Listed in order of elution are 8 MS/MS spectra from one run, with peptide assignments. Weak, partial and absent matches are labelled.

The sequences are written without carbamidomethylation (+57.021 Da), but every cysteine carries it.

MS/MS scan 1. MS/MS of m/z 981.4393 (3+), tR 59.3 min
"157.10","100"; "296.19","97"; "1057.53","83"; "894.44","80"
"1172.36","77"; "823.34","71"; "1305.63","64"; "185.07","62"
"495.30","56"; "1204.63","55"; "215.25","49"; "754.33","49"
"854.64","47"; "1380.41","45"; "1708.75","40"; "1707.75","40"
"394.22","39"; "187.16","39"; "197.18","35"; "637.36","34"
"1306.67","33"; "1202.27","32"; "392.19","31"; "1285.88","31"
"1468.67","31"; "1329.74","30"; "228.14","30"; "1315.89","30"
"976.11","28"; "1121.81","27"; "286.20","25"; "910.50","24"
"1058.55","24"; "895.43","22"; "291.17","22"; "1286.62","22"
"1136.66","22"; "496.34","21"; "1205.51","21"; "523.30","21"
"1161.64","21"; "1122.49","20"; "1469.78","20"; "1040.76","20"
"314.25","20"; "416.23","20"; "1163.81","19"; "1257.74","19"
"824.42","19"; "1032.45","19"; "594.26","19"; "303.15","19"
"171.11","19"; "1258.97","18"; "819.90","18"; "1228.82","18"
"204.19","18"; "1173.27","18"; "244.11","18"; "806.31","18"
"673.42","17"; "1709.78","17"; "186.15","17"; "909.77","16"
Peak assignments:
  204.19 y2
  291.17 y3
  392.19 y4
  523.30 y5
  637.36 y6
  823.34 y8
  894.44 y9
  1057.53 y10
  1204.63 y11
  1305.63 y12
  1468.67 y13
  1136.66 y20++
  910.50 y24+++
  215.25 b2
  314.25 b3
  806.31 y8-NH3
  187.16 a2
  286.20 a3
  824.42 y8 isotope
  895.43 y9 isotope
  1058.55 y10 isotope
  1205.51 y11 isotope
  1306.67 y12 isotope
  1469.78 y13 isotope
Putative IDs:
- LTVLN[-17.0265]M[+15.9949]MKDDEGKYTFYAGENMTSGK | 25%
- LTVLN[-17.0265]MM[+15.9949]KDDEGKYTFYAGENMTSGK | 5%
- something unlisted | 70%

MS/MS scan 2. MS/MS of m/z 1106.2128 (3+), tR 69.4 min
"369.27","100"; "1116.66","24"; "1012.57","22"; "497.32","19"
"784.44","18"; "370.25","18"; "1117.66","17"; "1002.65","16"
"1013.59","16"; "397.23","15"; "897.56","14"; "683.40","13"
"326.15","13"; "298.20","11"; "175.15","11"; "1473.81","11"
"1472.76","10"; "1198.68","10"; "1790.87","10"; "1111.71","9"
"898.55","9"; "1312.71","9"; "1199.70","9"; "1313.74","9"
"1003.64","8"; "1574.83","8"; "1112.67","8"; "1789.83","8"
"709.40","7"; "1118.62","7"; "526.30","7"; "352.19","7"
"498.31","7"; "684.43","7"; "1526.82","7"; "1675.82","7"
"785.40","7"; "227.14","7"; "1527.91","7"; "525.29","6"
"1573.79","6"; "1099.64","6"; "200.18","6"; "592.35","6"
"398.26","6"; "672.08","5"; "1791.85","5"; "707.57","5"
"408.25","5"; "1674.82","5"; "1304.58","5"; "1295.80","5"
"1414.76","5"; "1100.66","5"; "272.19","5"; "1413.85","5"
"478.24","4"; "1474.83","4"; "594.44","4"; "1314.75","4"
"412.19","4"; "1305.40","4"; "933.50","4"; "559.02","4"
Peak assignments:
  175.15 y1
  272.19 y2
  369.27 y3
  497.32 y4
  683.40 y5
  784.44 y6
  897.56 y7
  1012.57 y8
  1111.71 y9
  1198.68 y10
  1312.71 y11
  1472.76 y12
  1573.79 y13
  1674.82 y14
  1789.83 y15
  1304.58 y23++
  326.15 b3
  397.23 b4
  525.29 b5
  709.40 b7
  1002.65 b10
  1414.76 b14
  352.19 y3-NH3
  1099.64 b11-H2O
  298.20 a3
  594.44 a6
  370.25 y3 isotope
  398.26 b4 isotope
  498.31 y4 isotope
  684.43 y5 isotope
  785.40 y6 isotope
  898.55 y7 isotope
  1003.64 b10 isotope
  1013.59 y8 isotope
  1112.67 y9 isotope
  1199.70 y10 isotope
  1313.74 y11 isotope
  1473.81 y12 isotope
  1790.87 y15 isotope
Putative IDs:
- DPIAKPSPPVN[+0.9840]PEAIDTTCNSVDLTWQPPR | 50%
- DPIAKPSPPVNPEAIDTTCNSVDLTWQPPR picked at isotope +1 | 25%
- DPIAKPSPPVNPEAIDTTCN[+0.9840]SVDLTWQPPR | 15%

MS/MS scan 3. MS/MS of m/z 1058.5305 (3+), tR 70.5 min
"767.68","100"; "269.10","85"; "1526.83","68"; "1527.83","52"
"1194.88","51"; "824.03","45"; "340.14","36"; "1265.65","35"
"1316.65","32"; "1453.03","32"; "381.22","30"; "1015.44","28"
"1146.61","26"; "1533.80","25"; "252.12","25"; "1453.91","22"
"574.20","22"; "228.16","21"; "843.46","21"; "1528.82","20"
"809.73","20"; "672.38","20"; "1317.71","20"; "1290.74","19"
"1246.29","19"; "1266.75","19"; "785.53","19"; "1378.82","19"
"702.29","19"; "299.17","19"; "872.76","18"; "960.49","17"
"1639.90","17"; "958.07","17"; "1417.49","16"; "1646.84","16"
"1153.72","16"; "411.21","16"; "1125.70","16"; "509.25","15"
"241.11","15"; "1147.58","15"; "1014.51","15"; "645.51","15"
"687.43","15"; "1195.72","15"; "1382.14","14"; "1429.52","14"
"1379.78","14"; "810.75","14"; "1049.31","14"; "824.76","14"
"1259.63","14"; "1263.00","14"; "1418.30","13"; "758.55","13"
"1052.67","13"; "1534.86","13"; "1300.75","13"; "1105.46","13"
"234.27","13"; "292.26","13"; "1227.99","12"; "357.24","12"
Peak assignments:
  234.27 y2
  381.22 y3
  509.25 y4
  672.38 y5
  785.53 y6
  1015.44 y8
  1146.61 y9
  1259.63 y10
  1316.65 y11
  1526.83 y13
  1639.90 y14
  1382.14 y24++
  1417.49 y25++
  1453.03 y26++
  269.10 b2
  340.14 b3
  411.21 b4
  574.20 b5
  687.43 b6
  843.46 b7
  1153.72 b11
  1290.74 b12
  1533.80 b14
  767.68 b14++
  1646.84 b15
  824.03 b15++
  872.76 b16++
  1194.88 b22++
  241.11 a2
  758.55 b14-H2O++ or b21+++
  1014.51 b19++ or y27+++
  1147.58 y9 isotope
  1317.71 y11 isotope
  1527.83 y13 isotope
  1534.86 b14 isotope
Putative IDs:
- MHAAYIRPGGVHQDLPLGLMDDIYQFSK picked at isotope +1 | 80%
- something unlisted | 20%

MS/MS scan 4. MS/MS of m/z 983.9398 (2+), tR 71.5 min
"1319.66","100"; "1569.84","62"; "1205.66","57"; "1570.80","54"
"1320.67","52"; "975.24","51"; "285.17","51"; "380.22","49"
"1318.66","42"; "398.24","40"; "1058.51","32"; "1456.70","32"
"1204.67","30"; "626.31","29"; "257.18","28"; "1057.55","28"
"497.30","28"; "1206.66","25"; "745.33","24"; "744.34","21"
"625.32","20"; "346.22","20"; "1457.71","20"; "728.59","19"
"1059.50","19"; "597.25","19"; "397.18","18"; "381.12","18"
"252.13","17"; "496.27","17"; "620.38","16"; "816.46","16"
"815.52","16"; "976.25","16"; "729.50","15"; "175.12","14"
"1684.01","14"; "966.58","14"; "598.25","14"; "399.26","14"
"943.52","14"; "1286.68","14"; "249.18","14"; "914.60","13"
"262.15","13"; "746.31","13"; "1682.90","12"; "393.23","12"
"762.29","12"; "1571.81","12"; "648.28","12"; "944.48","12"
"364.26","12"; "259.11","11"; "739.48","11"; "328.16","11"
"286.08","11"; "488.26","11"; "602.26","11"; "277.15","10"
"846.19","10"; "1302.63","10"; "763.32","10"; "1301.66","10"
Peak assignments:
  175.12 y1
  262.15 y2
  393.23 y3
  597.25 y5
  744.34 y6
  815.52 y7
  943.52 y8
  1057.55 y9
  1204.67 y10
  1319.66 y11
  1456.70 y12
  846.19 y14++
  277.15 b2
  364.26 b3
  648.28 b5
  763.32 b6
  1301.66 y11-H2O
  1302.63 y11-NH3
  259.11 b2-H2O
  346.22 b3-H2O
  745.33 b6-H2O
  249.18 a2
  620.38 a5
  975.24 precursor-H2O++
  1320.67 y11 isotope
  1457.71 y12 isotope
Putative IDs:
- EFSFHN[+0.9840]FNQAFGFMSR | 35%
- EFSFHNFN[+0.9840]QAFGFMSR | 20%
- EFSFHNFNQ[+0.9840]AFGFMSR | 15%
- EFSFHNFNQAFGFMSR picked at isotope +1 | 10%
- something unlisted | 20%

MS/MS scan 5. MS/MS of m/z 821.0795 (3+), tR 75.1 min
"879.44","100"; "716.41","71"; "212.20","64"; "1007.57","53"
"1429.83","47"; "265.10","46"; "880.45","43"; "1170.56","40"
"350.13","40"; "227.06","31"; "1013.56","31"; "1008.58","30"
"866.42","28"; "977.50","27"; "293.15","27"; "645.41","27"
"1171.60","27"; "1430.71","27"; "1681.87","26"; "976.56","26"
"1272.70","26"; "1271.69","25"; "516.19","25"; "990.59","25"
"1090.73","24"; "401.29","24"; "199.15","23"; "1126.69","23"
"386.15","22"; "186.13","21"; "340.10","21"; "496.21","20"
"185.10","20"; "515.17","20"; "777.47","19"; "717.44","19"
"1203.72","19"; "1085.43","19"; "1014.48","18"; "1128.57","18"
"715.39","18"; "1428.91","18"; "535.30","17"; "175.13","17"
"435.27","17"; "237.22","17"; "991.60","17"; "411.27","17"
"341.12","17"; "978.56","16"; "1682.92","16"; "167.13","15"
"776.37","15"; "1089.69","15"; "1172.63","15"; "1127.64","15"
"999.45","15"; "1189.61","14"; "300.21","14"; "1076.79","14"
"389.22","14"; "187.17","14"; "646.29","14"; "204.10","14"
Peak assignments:
  175.13 y1
  401.29 y3
  516.19 y4
  645.41 y5
  716.41 y6
  879.44 y7
  1007.57 y8
  1170.56 y9
  1271.69 y10
  1681.87 y14
  999.45 y17++
  293.15 b2
  350.13 b3
  1189.61 b11
  1272.70 b12-H2O
  265.10 a2
  435.27 a4
  990.59 y17-H2O++ or y8-NH3
  646.29 y5 isotope
  717.44 y6 isotope
  880.45 y7 isotope
  1008.58 y8 isotope
  1171.60 y9 isotope
  1682.92 y14 isotope
Putative IDs:
- YEGLMGKPSILTYQYAEDLIR picked at isotope +1 | 80%
- something unlisted | 20%

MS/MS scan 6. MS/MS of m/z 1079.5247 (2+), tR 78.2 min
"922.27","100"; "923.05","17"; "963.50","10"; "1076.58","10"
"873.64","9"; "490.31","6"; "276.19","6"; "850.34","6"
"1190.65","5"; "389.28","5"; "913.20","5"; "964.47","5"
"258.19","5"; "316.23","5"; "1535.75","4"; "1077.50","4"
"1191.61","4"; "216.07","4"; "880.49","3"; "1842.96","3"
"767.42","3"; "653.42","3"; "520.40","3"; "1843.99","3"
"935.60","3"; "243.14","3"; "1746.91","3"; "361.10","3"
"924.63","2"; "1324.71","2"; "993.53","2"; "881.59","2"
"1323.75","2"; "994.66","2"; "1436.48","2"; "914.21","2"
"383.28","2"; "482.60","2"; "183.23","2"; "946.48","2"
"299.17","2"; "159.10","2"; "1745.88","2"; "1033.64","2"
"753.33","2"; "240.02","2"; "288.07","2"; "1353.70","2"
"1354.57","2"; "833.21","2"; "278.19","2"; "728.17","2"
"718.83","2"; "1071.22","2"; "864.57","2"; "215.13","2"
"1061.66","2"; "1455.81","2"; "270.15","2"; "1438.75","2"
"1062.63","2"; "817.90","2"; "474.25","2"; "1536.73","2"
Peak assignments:
  276.19 y2
  389.28 y3
  490.31 y4
  653.42 y5
  767.42 y6
  880.49 y7
  993.53 y8
  1323.75 y12
  1535.75 y14
  873.64 y16++
  1842.96 y17
  922.27 y17++
  316.23 b2
  258.19 y2-H2O
  881.59 y7 isotope
  1536.73 y14 isotope
  1843.99 y17 isotope
Putative IDs:
- WEPPLD[-18.0106]DGGSEIINYTLEK | 70%
- WEPPLDD[-18.0106]GGSEIINYTLEK | 10%
- something unlisted | 20%

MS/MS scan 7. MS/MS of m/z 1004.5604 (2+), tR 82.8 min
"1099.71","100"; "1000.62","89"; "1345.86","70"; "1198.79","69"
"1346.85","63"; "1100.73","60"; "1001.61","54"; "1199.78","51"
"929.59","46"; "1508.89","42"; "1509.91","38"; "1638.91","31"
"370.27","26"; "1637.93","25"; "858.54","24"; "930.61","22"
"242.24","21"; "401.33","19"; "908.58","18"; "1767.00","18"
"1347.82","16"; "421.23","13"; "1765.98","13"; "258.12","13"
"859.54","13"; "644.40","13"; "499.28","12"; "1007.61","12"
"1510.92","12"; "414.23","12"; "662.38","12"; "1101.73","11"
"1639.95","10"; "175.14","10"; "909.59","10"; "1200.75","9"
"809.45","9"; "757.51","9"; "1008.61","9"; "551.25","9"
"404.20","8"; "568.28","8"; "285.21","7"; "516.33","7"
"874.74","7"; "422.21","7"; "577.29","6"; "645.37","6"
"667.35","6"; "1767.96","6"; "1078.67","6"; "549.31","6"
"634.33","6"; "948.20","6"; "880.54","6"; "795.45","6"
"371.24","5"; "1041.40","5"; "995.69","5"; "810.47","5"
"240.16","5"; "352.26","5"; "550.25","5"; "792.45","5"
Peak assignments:
  175.14 y1
  401.33 y3
  516.33 y4
  757.51 y6
  858.54 y7
  929.59 y8
  1000.62 y9
  1099.71 y10
  1198.79 y11
  1345.86 y12
  1508.89 y13
  1637.93 y14
  1765.98 y15
  242.24 b2
  370.27 b3
  499.28 b4
  662.38 b5
  809.45 b6
  908.58 b7
  1007.61 b8
  1078.67 b9
  874.74 y15-H2O++
  352.26 b3-H2O
  792.45 b6-NH3
  634.33 a5
  880.54 a7
  644.40 y5 or b5-H2O
  371.24 b3 isotope
  810.47 b6 isotope
  859.54 y7 isotope
  909.59 b7 isotope
  930.61 y8 isotope
  1001.61 y9 isotope
  1008.61 b8 isotope
  1100.73 y10 isotope
  1199.78 y11 isotope
  1346.85 y12 isotope
  1509.91 y13 isotope
  1638.91 y14 isotope
  1767.00 y15 isotope
Putative IDs:
- LKQEYFVVAATLQDIIR picked at isotope +1 | 50%
- LKQEYFVVAATLQ[+0.9840]DIIR | 25%
- something unlisted | 25%

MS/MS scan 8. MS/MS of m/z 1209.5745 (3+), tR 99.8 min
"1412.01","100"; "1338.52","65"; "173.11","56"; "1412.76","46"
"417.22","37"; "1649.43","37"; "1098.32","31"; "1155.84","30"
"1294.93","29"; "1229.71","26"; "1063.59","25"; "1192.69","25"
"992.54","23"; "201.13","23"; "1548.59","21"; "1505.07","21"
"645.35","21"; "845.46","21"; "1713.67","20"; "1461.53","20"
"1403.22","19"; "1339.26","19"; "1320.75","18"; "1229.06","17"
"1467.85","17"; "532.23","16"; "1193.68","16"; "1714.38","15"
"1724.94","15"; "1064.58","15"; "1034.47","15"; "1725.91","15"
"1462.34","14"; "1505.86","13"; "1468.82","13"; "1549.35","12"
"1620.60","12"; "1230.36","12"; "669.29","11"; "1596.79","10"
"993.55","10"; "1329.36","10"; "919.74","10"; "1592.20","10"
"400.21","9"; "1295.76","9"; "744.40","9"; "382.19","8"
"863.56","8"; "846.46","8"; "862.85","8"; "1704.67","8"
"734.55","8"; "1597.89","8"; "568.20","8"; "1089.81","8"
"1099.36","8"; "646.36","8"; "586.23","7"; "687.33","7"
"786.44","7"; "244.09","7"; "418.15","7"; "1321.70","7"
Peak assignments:
  417.22 y3
  532.23 y4
  645.35 y5
  744.40 y6
  845.46 y7
  992.54 y8
  1063.59 y9
  1192.69 y10
  1320.75 y11
  1467.85 y12
  734.55 y12++
  1596.79 y13
  1724.94 y14
  919.74 y15++
  1034.47 y17++
  1098.32 y18++
  1155.84 y19++
  1229.71 y20++
  1338.52 y22++
  1412.01 y23++
  1461.53 y24++
  1505.07 y25++
  1592.20 y27++
  1620.60 y28++
  1649.43 y29++
  1713.67 y30++
  201.13 b2
  400.21 y3-NH3
  1089.81 y18-H2O++
  1403.22 y23-H2O++
  687.33 b8-H2O
  786.44 b9-H2O
  173.11 a2
  1548.59 b28++ or y26++
  418.15 y3 isotope
  646.36 y5 isotope
  846.46 y7 isotope
  993.55 y8 isotope
  1064.58 y9 isotope
  1193.68 y10 isotope
  1321.70 y11 isotope
  1468.82 y12 isotope
  1597.89 y13 isotope
  1725.91 y14 isotope
Putative IDs:
- TVEGGSSSVFSMFDQTQ[+0.9840]IQEFKEAFTVIDQNR | 40%
- TVEGGSSSVFSMFDQTQIQ[+0.9840]EFKEAFTVIDQNR | 35%
- TVEGGSSSVFSMFDQ[+0.9840]TQIQEFKEAFTVIDQNR | 15%

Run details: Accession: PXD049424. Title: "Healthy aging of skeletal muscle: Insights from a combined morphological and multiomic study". Organism: Homo sapiens. Sample conditions: material: skeletal muscle biopsy; clinical group: healthy (no neuromuscular disorder); extract: whole tissue protein lysate, tryptic digest. Peptides were generated by digestion with trypsin. The measurements used Orbitrap Fusion Lumos as the mass spectrometer and HCD for fragmentation. Fragments were measured at unit resolution, so match them within 0.5 m/z.